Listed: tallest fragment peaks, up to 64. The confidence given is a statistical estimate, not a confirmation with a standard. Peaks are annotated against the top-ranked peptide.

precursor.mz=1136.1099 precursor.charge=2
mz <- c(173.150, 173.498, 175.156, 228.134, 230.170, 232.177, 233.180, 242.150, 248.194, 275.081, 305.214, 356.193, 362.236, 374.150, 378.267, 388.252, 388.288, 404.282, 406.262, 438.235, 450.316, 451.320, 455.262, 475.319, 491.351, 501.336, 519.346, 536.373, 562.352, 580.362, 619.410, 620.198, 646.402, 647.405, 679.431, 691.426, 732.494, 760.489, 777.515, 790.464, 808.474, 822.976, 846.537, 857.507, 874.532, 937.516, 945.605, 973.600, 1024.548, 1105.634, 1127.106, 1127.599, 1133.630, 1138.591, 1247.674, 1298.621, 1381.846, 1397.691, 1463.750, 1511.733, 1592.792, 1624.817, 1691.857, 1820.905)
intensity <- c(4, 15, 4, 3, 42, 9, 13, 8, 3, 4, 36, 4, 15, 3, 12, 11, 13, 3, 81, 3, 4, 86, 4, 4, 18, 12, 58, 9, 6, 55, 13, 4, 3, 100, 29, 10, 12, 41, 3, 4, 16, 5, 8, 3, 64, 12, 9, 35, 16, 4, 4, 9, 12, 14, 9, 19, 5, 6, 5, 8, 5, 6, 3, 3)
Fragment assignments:
451.320  y1 +K(tmtpro)
580.362  y2 +E
679.431  y3 +V
808.474  y4 +E
937.516  y5 +E
1024.548  y6 +S
1138.591  y7 +N
1298.621  y8 +C(cam)
1397.691  y9 +V
1511.733  y10 +N
1624.817  y11 +L
406.262  b1 +(tmtpro)-T
519.346  b2 +I
647.405  b3 +Q
760.489  b4 +L
874.532  b5 +N
973.600  b6 +V
1133.630  b7 +C(cam)
1247.674  b8 +N
1463.750  b10 +SE
1592.792  b11 +E
1691.857  b12 +V
1820.905  b13 +E
562.352  y2-H2O
790.464  y4-H2O
501.336  b2-H2O
857.507  b5-NH3
378.267  a1
491.351  a2
619.410  a3
732.494  a4
846.537  a5
945.605  a6
1105.634  a7
1127.106  prec-H2O++
1127.599  prec-NH3++
228.134  int(LN)
242.150  int(IQ)
275.081  int(C(cam)N)
356.193  int(QLN)
374.150  int(NVC(cam))
455.262  int(QLNV)
305.214  tag ion
Top hit: (tmtpro)-TIQLNVC(cam)NSEEVEK(tmtpro) (prob. 99%)
Modified residues: a TMTpro tag on the N-terminus, carbamidomethylation on C7 and a TMTpro tag on K14; Precursor error: -0.9 ppm; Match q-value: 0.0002; Protein: D-beta-hydroxybutyrate dehydrogenase, mitochondrial (Bdh1, P29147); Protein positions: 109-122; Neutral mass: 2270.205 Da; Stretches of unproven order: none

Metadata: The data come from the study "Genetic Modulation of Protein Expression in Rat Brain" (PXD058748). The analysed material came from Rattus norvegicus. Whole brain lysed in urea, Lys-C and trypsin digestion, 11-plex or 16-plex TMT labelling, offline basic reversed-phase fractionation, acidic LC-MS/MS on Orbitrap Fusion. Conditions of this sample: material: whole brain. The proteins were cleaved with trypsin. Run on Orbitrap Fusion, fragmented with HCD.